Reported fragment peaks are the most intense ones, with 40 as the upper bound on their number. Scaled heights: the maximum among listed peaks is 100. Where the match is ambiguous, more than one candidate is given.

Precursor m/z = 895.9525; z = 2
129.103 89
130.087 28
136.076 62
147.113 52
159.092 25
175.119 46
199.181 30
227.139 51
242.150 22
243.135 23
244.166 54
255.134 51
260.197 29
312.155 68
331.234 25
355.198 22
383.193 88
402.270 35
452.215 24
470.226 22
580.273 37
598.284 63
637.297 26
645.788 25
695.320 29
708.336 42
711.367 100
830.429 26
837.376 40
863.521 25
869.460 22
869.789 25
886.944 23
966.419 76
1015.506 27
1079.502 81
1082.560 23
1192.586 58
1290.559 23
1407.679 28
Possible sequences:
1. C[Nethylmaleimide]TVDSW[Dioxidation]KEALVAALK (prob. 0.35)
2. other (prob. 0.65)
Observed mass: 1789.890 Da
Peak labels: y1-H2O 129.103, y1-NH3 130.087, y1 147.113, Imm-W 159.092, y2 260.197, y3 331.234, y4 402.270, b10²⁺ 645.788, b11²⁺ 695.320, parent-H2O²⁺ 886.944, b10 1290.559

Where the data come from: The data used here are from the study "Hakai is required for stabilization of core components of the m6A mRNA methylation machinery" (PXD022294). The sample was taken from Drosophila melanogaster. Sample details: strain: S2R+; material: cells; genotype: control knockdown (lacZ dsRNA). Proteins were digested with trypsin. Setup: Q Exactive Plus, HCD.